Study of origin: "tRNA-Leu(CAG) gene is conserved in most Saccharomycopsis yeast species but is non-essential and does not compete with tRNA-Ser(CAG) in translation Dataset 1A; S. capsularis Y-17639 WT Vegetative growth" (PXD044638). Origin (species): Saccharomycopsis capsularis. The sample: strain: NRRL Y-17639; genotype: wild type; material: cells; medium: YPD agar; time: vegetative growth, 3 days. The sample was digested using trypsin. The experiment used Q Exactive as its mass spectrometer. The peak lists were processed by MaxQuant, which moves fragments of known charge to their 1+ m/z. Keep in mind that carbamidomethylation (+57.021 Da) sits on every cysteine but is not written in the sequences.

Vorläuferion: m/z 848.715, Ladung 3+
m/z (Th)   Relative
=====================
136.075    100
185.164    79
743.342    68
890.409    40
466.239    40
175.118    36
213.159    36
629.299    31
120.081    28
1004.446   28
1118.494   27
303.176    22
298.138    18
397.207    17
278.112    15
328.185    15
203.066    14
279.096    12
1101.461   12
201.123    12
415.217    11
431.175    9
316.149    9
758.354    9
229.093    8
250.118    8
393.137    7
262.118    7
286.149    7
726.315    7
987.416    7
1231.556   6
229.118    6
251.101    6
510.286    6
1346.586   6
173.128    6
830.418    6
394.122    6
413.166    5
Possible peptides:
#1 LVDSIDDYNYDLNNFNYYQR: 0.99
Formula: C114H158N28O39 | Calculated monoisotopic mass: 2543.1241 Da | Share of listed intensity explained: 96% | Cleavages seen: 12 of 19 | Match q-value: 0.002 | Observed mass: 2543.123 Da
Assigned peaks: 175.118: y1; 303.176: y2; 466.239: y3; 629.299: y4; 743.342: y5; 890.409: y6; 1004.446: y7; 1118.494: y8; 213.159: b2; 328.185: b3; 415.217: b4; 758.354: b7; 286.149: y2-17; 726.315: y5-17; 1101.461: y8-17; 397.207: b4-18; 510.286: b5-18; 185.164: a2; 173.128: SI-28 internal; 201.123: SI internal; 203.066: DS internal; 229.093: NN internal; 229.118: ID internal; 250.118: YN-28 internal; 251.101: DY-28 internal; 262.118: NF internal; 278.112: YN internal; 279.096: DY internal; 298.138: DSI-18 internal; 316.149: DSI internal; 393.137: DYN internal; 394.122: DDY internal; 431.175: DSID internal; 120.081: F immonium; 136.075: Y immonium